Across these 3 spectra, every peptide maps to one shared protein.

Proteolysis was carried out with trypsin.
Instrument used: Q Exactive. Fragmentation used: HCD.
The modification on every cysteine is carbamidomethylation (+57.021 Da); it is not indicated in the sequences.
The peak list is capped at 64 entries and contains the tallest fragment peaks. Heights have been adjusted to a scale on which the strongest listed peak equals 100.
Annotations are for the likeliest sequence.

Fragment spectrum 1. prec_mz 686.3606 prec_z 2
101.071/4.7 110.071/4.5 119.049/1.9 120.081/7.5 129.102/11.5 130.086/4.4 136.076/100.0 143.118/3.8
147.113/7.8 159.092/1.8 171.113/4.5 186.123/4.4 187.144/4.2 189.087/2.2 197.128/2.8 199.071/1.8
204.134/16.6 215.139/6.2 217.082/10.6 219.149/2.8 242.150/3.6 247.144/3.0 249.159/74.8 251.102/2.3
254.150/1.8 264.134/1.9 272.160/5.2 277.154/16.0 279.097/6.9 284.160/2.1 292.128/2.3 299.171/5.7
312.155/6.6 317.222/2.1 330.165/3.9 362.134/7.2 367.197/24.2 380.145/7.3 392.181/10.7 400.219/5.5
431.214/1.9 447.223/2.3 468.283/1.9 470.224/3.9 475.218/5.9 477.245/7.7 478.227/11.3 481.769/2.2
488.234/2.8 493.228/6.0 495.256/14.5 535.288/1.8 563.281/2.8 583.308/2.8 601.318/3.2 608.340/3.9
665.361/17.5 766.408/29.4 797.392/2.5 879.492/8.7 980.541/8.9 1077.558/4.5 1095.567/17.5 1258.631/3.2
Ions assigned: y1 at 147.113 | y2 at 204.134 | y3 at 367.197 | y4 at 495.256 | y5 at 608.340 | y6 at 665.361 | y7 at 766.408 | y8 at 879.492 | y9 at 980.541 | y10 at 1095.567 | y11 at 1258.631 | b2 at 277.154 | b3 at 392.181 | b4 at 493.228 | y1-H2O at 129.102 | y1-NH3 at 130.086 | y2-H2O at 186.123 | y4-H2O at 477.245 | y4-NH3 at 478.227 | y9-H2O^2 at 481.769 | y10-H2O at 1077.558 | b4-H2O at 475.218 | a2 at 249.159 | internal GI-CO at 143.118 | internal GI at 171.113 | internal TL-CO at 187.144 | internal DT-CO at 189.087 | internal TL-H2O at 197.128 | internal DT-H2O at 199.071 | internal TL at 215.139 | internal DT at 217.082 | internal IQ at 242.150 | internal YD-CO at 251.102 | internal LTG-H2O at 254.150 | internal QY-CO at 264.134 | internal LTG at 272.160 | internal YD at 279.097 | internal QY at 292.128 | internal GIQ at 299.171 | internal DTL-H2O at 312.155 | internal DTL at 330.165 | internal YDT-H2O at 362.134 | internal YDT at 380.145 | internal TGIQ at 400.219 | internal DTLT at 431.214 | immonium Q at 101.071 | immonium Y at 136.076
Match: LYDTLTGIQYGK
Estimated confidence: firm

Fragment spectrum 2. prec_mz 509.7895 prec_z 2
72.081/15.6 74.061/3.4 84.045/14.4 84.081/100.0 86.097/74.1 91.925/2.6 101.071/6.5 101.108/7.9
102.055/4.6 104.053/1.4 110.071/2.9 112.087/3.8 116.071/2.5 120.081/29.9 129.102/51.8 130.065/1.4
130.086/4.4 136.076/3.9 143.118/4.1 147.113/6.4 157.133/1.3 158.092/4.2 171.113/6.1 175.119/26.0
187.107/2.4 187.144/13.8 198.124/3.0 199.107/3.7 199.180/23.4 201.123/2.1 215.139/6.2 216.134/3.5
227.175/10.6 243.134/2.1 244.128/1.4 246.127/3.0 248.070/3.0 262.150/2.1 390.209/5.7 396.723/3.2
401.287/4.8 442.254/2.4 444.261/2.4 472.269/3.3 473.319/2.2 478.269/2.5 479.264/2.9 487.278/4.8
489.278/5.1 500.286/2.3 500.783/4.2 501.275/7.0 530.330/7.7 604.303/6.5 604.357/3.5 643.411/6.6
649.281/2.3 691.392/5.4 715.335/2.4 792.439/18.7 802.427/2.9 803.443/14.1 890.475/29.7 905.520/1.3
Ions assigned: y1 at 175.119 | y3 at 401.287 | y4 at 530.330 | y5 at 643.411 | y6 at 803.443 | y7 at 890.475 | b2 at 216.134 | y1-NH3 at 158.092 | b2-H2O at 198.124 | b2-NH3 at 199.107 | a1 at 101.108 | parent-H2O^2 at 500.783 | parent-NH3^2 at 501.275 | immonium E-H2O at 84.045 | immonium K-NH3 at 84.081 | immonium L/I at 86.097 | immonium E at 102.055 | immonium R-NH3 at 112.087
Match: KSCIELLR
Estimated confidence: firm

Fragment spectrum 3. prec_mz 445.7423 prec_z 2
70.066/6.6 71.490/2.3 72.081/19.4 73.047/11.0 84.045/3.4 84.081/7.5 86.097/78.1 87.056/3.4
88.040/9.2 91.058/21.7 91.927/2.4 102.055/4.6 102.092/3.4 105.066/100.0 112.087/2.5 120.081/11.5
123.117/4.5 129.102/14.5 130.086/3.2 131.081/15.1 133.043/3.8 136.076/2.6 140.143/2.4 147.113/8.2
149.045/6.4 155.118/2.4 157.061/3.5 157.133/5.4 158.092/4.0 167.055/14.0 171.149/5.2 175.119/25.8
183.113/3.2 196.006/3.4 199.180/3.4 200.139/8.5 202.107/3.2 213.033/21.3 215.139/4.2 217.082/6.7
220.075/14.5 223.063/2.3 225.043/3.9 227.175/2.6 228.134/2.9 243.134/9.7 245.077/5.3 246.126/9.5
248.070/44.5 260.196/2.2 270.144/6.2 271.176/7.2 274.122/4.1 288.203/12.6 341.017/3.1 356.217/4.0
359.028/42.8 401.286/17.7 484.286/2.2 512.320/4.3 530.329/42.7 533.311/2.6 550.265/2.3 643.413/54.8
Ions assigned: y1 at 175.119 | y2 at 288.203 | y3 at 401.286 | y4 at 530.329 | y5 at 643.413 | b2 at 248.070 | y1-NH3 at 158.092 | y2-NH3 at 271.176 | y4-H2O at 512.320 | a2 at 220.075 | internal IEL at 356.217 | immonium E-H2O at 84.045 | immonium L/I at 86.097 | immonium E at 102.055 | immonium R-NH3 at 112.087 | immonium C(cam) at 133.043
Match: SCIELLR
Estimated confidence: firm

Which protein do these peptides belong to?
Branched-chain-amino-acid aminotransferase (ilvK, L7VNM0, Thermoclostridium stercorarium).

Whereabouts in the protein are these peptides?
KSCIELLR (260-267), SCIELLR (261-267), LYDTLTGIQYGK (331-342).

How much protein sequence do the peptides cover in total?
6% (20 of 353 residues).